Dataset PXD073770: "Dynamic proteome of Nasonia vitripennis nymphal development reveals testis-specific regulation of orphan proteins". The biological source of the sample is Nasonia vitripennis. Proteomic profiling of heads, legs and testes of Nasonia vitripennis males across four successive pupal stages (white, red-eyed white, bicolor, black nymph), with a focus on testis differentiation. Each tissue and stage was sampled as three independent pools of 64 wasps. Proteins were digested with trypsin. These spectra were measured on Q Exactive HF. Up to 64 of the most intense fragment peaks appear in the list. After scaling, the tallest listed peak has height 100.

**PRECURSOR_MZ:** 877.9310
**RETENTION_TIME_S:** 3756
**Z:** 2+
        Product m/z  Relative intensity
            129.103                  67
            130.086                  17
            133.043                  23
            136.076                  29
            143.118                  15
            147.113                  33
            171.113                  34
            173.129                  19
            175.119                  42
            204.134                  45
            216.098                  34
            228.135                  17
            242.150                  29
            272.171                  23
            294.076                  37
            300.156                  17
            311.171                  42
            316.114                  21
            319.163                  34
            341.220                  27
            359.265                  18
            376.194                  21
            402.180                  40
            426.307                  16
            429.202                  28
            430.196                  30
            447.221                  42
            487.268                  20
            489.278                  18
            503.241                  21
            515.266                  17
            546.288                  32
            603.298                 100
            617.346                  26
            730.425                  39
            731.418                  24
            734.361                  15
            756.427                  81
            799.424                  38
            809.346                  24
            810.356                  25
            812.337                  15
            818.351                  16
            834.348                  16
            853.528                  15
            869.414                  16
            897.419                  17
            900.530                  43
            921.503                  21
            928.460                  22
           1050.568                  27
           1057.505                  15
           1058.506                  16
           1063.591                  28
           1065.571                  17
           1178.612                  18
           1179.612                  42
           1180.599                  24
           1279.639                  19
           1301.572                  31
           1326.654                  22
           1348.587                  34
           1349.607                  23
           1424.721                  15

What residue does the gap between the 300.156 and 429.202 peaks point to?
The gap equals 129.046 and corresponds to glutamate (E), which has a residue mass of 129.043.

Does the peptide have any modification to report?
Reportable modification: yes; oxidation on M9.

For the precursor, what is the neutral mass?
In daltons, 1753.847, from (m/z − 1.00728) × 2.

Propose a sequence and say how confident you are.
* IGEEFEETM(+15.99)ASGVVLK [99%]

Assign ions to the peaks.
y1-H2O = 129.103, y1-NH3 = 130.086, a2 = 143.118, y1 = 147.113, b2 = 171.113, b3 = 300.156, y3 = 359.265, b4 = 429.202, b7 = 834.348, precursor-NH3²⁺ = 869.414, y9 = 921.503, y10 = 1050.568, y11 = 1179.612, y12 = 1326.654
Probable second peptide in the scan: NTDGSTDYGILQINSR, 2+, precursor 877.42. Ions: y1 = 175.119, b2 = 216.098, y3 = 376.194, y4 = 489.278, y6 = 730.425, y8 = 900.530, y9 = 1063.591, y10 = 1178.612